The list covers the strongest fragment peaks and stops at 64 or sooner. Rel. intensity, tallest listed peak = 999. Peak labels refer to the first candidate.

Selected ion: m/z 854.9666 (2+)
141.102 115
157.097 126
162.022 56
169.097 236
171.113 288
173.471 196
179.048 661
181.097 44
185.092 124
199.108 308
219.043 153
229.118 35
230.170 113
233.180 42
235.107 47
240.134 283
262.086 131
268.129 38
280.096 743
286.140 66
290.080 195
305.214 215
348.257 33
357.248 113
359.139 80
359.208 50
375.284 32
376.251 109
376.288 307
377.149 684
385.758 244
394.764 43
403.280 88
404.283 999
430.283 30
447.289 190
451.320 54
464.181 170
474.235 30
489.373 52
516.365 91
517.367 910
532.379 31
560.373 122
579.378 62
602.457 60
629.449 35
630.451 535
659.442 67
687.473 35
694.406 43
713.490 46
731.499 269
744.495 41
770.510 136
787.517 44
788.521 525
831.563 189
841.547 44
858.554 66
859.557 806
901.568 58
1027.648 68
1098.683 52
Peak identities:
141.10 → int. AP-CO
157.10 → int. SP-CO
169.10 → int. AP
171.11 → int. PT-CO
179.05 → y1
181.10 → int. PT-H2O
185.09 → int. SP
199.11 → int. PT
235.11 → int. FS
240.13 → int. APA
262.09 → y2-H2O
268.13 → int. SPT-H2O
280.10 → y2
286.14 → int. SPT
305.21 → whole tag
359.14 → y3-H2O
376.29 → a1
377.15 → y3
404.28 → b1
464.18 → y4
474.24 → int. PAAFS
489.37 → a2
517.37 → b2
602.46 → a3
630.45 → b3
713.49 → b4-H2O
731.50 → b4
770.51 → b5-H2O
788.52 → b5
831.56 → a6
841.55 → b6-H2O
859.56 → b6
1027.65 → b8
1098.68 → b9
Sequences that fit:
- [iTRAQ8plex]-VIITGAPAAFSPTC[Carbamidomethyl] [0.99]
Intensity explained: 79%
Cleavages seen: 12 of 13
From protein: Peroxiredoxin AHP1 (AHP1, P38013)
Observed mass: 1707.919 Da
Residues whose order the peaks leave open: P7-A8

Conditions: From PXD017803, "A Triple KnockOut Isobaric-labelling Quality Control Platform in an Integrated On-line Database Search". The sample originates from Saccharomyces cerevisiae. The study presents a quality control platform for isobaric-tag (TMTpro) quantification built on a Triple Knock-Out yeast digest standard, in which knockout channels reveal ratio compression from ion interference. Labelled standard digests are acquired with different acquisition methods to compare interference and instrument performance. Yeast digests labelled with TMTpro following the SL-TMT protocol; analysed on Orbitrap Fusion/Fusion Lumos by real-time search SPS-MS3 or high-resolution MS2. Enzyme: trypsin. Fragmentation mode: HCD.